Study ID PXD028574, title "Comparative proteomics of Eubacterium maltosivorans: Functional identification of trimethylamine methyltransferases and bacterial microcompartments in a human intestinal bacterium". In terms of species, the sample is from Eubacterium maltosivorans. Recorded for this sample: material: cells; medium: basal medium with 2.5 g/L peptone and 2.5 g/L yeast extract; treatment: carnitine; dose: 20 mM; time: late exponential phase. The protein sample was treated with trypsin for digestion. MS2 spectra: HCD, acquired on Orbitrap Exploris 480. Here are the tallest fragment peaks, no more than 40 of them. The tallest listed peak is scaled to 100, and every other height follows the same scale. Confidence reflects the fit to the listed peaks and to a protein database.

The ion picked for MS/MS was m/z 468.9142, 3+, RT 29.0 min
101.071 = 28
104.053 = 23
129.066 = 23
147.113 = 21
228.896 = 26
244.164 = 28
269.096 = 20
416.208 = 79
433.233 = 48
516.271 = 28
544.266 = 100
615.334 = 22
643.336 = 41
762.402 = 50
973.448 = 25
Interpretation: RAGMQVMELLEK
Confidence in the match: good, 90%
Runners-up: n/a
Elemental formula: C59H105N17O18S2 | Error: -4.1 ppm | Intensity explained: 70% | Backbone bonds with an ion: 4 of 11 | Source protein: Dihydroxy-acid dehydratase (ilvD, A0A4P9C8D8) | Observed mass: 1403.721 Da | Residues whose order the peaks leave open: R1-M4, M7-E11
Interpreted peaks:
101.071	imm. Q
104.053	imm. M
129.066	AG internal
147.113	y1
416.208	b4
516.271	a5
544.266	b5
643.336	b6
762.402	y6